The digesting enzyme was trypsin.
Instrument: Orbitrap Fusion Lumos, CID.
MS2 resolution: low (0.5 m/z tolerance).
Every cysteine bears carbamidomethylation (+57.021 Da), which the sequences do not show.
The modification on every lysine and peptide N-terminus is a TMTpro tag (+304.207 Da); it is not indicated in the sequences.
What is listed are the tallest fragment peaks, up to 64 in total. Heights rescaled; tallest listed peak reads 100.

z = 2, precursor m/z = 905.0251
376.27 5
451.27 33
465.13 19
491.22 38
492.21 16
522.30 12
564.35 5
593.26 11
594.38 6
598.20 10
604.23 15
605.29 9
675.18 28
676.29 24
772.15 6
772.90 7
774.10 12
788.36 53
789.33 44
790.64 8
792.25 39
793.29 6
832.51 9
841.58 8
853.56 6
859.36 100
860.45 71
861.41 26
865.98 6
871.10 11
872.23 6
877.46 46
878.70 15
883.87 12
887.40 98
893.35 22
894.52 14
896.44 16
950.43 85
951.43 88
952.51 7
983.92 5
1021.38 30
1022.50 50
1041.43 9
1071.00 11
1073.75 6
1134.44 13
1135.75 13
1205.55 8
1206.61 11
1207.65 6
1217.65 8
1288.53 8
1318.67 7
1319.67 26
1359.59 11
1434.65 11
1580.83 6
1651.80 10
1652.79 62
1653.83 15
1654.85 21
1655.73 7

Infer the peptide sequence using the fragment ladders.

Precursor m/z 905.0251, charge 2+, neutral mass 1808.036 Da.

Reading the y ions from the C-terminus, with water plus a proton (19.018) as the start:
y1 451.27: +432.25 = K(+304.21)
y2 522.30: +71.03 = A
y3 593.26: +70.96 = A
y5 853.56: +260.30 = a gap that could be E + M, or F + L/I, or L/I + M(+15.99), or P + Y
y6 950.43: +96.87 = P
y7 1021.38: +70.95 = A
y8 1134.44: +113.06 = L/I
y9 1205.55: +71.11 = A
y10 1318.67: +113.12 = L/I
MH+ exceeds the last y ion by 490.37, corresponding to a gap that could be W, or A + D, or E + G, or S + V, after taking off the terminal +304.21

b ladder, read from the N-terminal end, beginning with a proton (1.007):
b1 376.27: +375.26 = A with the terminal +304.21
b2 491.22: +114.95 = D
b3 604.23: +113.01 = L/I
b4 675.18: +70.95 = A
b5 788.36: +113.18 = L/I
b6 859.36: +71.00 = A

Sequence with mass gaps: ADLALAP<gap 260.30>AAK. Each L may be isoleucine.

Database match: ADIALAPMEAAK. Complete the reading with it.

The gap of 260.30 is ME, calculated 260.083.
Total: 1808.036 Da calculated, 1808.036 Da from the precursor.

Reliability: 0.99
Ions assigned:
859.36 → b6
950.43 → y6
860.45 → b6 M+1
788.36 → b5
491.22 → b2
451.27 → y1
1021.38 → y7
675.18 → b4
492.21 → b2 M+1
604.23 → b3
1134.44 → y8
522.30 → y2
593.26 → y3
1205.55 → y9
841.58 → b6-H2O
1318.67 → y10
594.38 → y3 M+1
853.56 → y5
376.27 → b1